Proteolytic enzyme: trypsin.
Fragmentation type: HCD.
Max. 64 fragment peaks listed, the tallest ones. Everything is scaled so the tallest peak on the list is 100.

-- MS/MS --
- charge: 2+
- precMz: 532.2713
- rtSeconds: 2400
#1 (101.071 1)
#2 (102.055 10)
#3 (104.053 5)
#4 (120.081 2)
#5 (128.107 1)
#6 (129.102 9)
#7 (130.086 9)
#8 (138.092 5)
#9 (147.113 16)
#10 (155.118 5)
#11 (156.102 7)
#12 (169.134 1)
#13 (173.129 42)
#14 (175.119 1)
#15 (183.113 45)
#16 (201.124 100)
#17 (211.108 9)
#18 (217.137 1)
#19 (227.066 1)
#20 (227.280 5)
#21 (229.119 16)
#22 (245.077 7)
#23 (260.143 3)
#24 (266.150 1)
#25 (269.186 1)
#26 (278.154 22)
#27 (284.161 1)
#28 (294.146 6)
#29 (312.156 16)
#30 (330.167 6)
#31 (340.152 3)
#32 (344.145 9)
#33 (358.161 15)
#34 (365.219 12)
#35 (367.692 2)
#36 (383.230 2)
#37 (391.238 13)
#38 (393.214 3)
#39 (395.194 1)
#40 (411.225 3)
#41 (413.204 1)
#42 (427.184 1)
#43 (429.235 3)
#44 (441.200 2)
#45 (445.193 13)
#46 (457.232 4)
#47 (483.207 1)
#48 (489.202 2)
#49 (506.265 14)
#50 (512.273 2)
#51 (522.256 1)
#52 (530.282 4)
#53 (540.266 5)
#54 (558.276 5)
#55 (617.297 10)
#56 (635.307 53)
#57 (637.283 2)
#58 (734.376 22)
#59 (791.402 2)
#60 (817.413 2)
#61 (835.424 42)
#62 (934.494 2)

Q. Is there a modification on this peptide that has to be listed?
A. No, there is none to report.

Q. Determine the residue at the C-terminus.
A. Lysine [K].

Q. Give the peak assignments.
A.
147.11: y1+
278.15: y2+
391.24: y3+
506.27: y4+
635.31: y5+
734.38: y6+
367.69: y6++
835.42: y7+
934.49: y8+
229.12: b2+
330.17: b3+
429.24: b4+
558.28: b5+
129.10: y1-H2O+
130.09: y1-NH3+
260.14: y2-H2O+
617.30: y5-H2O+
817.41: y7-H2O+
211.11: b2-H2O+
312.16: b3-H2O+
411.23: b4-H2O+
540.27: b5-H2O+
102.06: a1+
201.12: a2+
530.28: a5+
227.07: internal ED-H2O
245.08: internal ED
340.15: internal EDL-H2O
344.15: internal VED
358.16: internal EDL
445.19: internal TVED
457.23: internal VEDL
489.20: internal EDLM
104.05: Imm-M

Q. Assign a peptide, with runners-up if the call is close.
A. EVTVEDLMK, 99%

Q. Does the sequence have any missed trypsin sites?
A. None present.